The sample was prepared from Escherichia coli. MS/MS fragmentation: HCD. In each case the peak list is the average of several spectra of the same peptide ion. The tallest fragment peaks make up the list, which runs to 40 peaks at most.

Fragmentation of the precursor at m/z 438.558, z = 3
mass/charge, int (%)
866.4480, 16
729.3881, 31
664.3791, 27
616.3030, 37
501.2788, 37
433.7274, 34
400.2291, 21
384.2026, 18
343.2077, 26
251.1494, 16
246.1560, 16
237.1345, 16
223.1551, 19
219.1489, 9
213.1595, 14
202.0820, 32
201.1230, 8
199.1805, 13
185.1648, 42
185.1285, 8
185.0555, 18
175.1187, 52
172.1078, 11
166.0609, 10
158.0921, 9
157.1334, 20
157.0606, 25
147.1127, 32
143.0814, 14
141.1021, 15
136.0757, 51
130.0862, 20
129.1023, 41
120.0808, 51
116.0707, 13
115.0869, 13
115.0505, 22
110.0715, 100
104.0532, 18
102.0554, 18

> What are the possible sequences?
SNFVHIDTGPAR (prob. 0.99)

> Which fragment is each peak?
[(110.0715, "imm. H"), (120.0808, "imm. F"), (158.0921, "y1-NH3"), (172.1078, "y3 2+"), (175.1187, "y1"), (185.0555, "b2-NH3"), (202.0820, "b2"), (223.1551, "internal HI-CO"), (237.1345, "internal VH"), (246.1560, "y2"), (251.1494, "internal HI"), (343.2077, "y3"), (384.2026, "internal FVH"), (400.2291, "y4"), (433.7274, "y8 2+"), (501.2788, "y5"), (616.3030, "y6"), (729.3881, "y7"), (866.4480, "y8")]

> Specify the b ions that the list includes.
b2.

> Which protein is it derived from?
Peptidoglycan L,D-endopeptidase MepK (mepK, P0AB06), residues 169 to 180.

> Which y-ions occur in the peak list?
y1, y2, y3, y4, y5, y6, y7 and y8.

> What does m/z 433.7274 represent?
m/z 433.7274 represents y8 2+, namely the last 8 residues (HIDTGPAR), charge 2+.